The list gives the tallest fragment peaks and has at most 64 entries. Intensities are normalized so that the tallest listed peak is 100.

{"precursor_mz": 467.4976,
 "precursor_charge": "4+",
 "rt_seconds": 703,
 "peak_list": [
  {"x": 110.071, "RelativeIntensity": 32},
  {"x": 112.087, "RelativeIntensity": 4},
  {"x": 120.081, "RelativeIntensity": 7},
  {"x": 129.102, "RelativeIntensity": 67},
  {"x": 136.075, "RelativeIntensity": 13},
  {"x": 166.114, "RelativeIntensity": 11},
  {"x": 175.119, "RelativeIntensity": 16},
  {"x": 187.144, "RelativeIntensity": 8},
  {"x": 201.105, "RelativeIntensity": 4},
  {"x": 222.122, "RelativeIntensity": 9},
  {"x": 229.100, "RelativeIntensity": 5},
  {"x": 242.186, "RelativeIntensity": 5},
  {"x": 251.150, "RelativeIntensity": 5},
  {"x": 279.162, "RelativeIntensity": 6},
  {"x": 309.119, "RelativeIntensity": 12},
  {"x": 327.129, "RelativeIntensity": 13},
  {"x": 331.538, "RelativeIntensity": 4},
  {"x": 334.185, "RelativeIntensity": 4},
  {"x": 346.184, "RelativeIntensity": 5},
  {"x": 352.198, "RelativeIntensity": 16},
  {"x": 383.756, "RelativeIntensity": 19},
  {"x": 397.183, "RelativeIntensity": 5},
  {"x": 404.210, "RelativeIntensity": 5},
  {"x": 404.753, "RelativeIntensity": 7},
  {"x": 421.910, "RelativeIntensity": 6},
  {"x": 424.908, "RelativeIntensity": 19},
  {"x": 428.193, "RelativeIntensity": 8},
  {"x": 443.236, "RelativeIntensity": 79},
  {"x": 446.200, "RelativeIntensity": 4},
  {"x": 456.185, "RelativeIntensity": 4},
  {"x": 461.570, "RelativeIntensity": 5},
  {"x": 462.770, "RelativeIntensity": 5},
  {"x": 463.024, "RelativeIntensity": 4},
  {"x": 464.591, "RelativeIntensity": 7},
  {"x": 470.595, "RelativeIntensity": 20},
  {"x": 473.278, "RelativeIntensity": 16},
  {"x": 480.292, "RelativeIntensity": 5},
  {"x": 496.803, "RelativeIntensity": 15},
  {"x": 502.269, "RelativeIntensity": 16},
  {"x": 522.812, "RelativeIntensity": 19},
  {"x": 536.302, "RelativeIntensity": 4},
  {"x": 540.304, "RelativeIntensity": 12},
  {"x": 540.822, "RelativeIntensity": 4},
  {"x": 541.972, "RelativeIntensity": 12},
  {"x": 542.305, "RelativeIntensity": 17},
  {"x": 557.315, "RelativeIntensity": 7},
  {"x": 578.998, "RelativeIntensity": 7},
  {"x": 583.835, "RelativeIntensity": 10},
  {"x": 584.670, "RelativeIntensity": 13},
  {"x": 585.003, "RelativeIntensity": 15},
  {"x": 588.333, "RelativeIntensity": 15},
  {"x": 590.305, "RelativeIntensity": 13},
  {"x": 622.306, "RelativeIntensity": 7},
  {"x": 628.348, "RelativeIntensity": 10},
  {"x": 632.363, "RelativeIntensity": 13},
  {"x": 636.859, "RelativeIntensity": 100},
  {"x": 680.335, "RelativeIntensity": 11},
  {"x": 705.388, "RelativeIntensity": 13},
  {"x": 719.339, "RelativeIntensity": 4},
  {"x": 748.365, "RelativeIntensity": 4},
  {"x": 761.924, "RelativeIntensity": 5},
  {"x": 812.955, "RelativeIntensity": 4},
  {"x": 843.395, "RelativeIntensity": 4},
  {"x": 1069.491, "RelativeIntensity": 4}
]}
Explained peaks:
  175.119 y1
  166.114 y2²⁺
  383.756 y6²⁺
  496.803 y8²⁺
  331.538 y8³⁺
  583.835 y10²⁺
  632.363 y11²⁺
  421.910 y11³⁺
  761.924 y14²⁺
  327.129 b3-H2O
  112.087 imm. R-NH3
Top hit: TDQTGTPSSPEPPKLRR [probable]
Modified residues: none | Precursor error: +0.9 ppm | Explained intensity: 14% | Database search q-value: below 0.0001 | Organism: Akkermansia muciniphila | Measured neutral mass: 1865.961 Da

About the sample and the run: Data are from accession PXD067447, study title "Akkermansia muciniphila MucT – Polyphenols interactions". The material is from Akkermansia muciniphila ATCC BAA-835. Sample details: strain: MucT (ATCC BAA-835); material: cells; medium: basal medium; treatment: vehicle control; time: 12 h. Cleaved with trypsin. Instrument = Orbitrap Exploris 480; fragmentation = HCD.